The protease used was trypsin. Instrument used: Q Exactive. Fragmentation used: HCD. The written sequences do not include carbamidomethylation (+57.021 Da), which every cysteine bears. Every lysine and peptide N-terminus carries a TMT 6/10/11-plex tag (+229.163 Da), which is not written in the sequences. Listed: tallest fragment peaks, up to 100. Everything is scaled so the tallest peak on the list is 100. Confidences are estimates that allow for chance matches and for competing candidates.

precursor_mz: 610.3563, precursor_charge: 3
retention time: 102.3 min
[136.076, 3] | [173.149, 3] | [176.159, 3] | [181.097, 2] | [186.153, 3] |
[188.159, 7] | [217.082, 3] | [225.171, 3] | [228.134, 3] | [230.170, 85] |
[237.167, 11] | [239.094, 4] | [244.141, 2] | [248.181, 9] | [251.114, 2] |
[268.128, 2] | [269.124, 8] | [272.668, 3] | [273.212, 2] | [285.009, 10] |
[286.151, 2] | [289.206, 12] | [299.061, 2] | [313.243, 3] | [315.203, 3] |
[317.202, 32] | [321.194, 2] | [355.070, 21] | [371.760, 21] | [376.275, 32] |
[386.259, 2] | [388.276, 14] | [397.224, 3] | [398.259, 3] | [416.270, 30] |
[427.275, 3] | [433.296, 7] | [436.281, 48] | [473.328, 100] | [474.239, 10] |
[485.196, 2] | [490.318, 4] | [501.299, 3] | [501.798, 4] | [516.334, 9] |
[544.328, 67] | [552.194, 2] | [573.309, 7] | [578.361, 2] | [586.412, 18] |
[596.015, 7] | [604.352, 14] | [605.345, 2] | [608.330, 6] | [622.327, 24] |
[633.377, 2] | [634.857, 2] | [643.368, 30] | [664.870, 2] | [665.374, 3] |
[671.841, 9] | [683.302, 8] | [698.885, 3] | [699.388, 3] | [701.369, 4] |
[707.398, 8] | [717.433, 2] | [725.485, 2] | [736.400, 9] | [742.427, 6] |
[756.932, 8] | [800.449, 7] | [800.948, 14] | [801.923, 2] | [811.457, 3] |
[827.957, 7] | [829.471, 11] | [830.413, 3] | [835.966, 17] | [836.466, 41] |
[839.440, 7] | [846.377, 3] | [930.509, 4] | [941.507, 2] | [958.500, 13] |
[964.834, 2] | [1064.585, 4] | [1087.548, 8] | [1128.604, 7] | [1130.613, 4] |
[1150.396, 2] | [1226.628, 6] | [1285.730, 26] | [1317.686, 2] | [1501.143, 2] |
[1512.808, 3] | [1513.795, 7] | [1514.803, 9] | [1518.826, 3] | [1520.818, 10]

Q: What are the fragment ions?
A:
ion	m/z
y2	473.328
intact tag	230.170
b3	544.328
y5^2+	436.281
b1	317.202
y1	376.275
b2	416.270
y9^2+	643.368
y9	1285.730
b9^2+	622.327
y4^2+	371.760
y3	586.412
a2	388.276
precursor-H2O^3+	604.352
b7	958.500
a1	289.206
y2^2+	237.167
a3	516.334
y10^2+	707.398
b8	1087.548
y11^2+	756.932
b5	742.427
b9-NH3	1226.628
a7	930.509
y10-NH3^2+ 13C	699.388
b2-H2O	398.259
y5-H2O^2+	427.275
y10-NH3^2+	698.885
int SE	217.082
b6-H2O	811.457
int VQ	228.134
int ER	286.151
y4-NH3	725.485
y9-NH3^2+	634.857

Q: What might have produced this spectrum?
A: SVQPTSEERIPK (0.99)

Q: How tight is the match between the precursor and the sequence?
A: The computed m/z is 610.3559; the error is therefore +0.6 ppm.

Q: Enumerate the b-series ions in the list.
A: b1, b2, b3, b5, b7, b8 and b9.

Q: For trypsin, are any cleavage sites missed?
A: It contains 1, located after R9.

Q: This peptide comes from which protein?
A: Septin-9 (SEPTIN9, Q9UHD8), residues 327 to 338.